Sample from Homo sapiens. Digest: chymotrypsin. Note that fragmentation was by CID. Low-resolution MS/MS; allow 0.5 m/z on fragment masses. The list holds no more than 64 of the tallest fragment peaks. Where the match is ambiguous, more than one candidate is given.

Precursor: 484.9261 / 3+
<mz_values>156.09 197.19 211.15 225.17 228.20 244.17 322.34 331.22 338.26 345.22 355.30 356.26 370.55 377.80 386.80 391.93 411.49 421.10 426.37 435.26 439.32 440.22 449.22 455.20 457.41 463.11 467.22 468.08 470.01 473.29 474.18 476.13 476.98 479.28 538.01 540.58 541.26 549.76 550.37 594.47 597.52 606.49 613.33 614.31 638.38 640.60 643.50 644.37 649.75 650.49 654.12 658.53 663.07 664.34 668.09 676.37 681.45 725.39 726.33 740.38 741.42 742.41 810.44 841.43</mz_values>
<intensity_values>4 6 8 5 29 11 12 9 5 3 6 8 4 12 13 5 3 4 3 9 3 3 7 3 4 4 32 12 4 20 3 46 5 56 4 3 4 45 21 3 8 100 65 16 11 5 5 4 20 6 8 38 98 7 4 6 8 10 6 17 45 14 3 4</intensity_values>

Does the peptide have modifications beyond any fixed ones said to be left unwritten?
Affirmative: carbamidomethylation on C8.

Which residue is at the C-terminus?
Histidine [H].

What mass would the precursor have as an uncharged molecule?
Result 1451.756 Da; calc: (m/z − 1.00728) × 3.

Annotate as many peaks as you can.
156.09	y1
225.17	b2-17
322.34	y5^2
377.80	y6-18^2
386.80	y6^2
435.26	b4-17 or y7-18^2
479.28	precursor-18^3
549.76	y9^2 or b9^2
597.52	y10-18^2
606.49	y10^2
649.75	b11^2
663.07	y11^2
681.45	b6
810.44	b7

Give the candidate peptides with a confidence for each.
KILPNDEC(cam)KKAH (near certain, 99%)

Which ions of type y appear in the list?
y1, y5, y6, y10 and y11.

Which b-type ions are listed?
b6, b7 and b11.

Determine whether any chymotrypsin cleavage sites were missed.
Zero.

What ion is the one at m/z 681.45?
mz=681.45; ion=b6; description=the first 6 residues (KILPND), charge 1+